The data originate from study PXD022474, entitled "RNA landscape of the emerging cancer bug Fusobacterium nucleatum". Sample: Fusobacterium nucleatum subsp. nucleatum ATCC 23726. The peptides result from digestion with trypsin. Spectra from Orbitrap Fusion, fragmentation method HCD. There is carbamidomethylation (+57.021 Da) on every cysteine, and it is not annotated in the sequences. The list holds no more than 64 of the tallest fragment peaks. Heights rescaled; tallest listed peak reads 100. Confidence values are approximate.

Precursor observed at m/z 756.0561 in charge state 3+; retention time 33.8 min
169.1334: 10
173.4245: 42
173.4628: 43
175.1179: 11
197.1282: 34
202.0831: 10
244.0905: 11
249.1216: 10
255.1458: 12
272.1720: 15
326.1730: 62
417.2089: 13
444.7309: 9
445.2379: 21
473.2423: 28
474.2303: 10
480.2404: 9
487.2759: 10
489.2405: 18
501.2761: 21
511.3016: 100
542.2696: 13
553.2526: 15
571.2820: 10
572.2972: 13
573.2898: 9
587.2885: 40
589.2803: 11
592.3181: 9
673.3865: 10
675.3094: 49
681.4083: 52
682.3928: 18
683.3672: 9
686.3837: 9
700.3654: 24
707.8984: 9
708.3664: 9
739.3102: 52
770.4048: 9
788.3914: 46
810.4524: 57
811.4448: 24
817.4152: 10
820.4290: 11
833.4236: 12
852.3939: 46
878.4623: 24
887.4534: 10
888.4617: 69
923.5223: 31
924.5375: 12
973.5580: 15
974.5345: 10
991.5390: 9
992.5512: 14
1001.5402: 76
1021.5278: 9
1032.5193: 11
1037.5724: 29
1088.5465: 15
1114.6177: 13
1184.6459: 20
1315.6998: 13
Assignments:
175.1179,y1 +R
739.3102,y7
852.3939,y8 +L
817.4152,b7
888.4617,b8 +A
444.7309,b8 2+
1001.5402,b9 +I
501.2761,b9 2+
1114.6177,b10 +I
1315.6998,b12 +SN
707.8984,b13 2+ +V
489.2405,y5-CH4SO
675.3094,y7-CH4SO
788.3914,y8-CH4SO
887.4534,y9-CH4SO
1184.6459,b11-NH3
592.3181,b11-H2O 2+
244.0905,internal-GEG
Proposed sequence: SELRYPAAIISNVLGEGM[Oxidation]SSR [probable]
Modified residues: oxidation on M18; Formula: C96H160N28O33S; Precursor error: +1.8 ppm; Bonds covered: 8 of 20; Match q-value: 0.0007; Organism: Fusobacterium nucleatum; Measured neutral mass: 2265.146 Da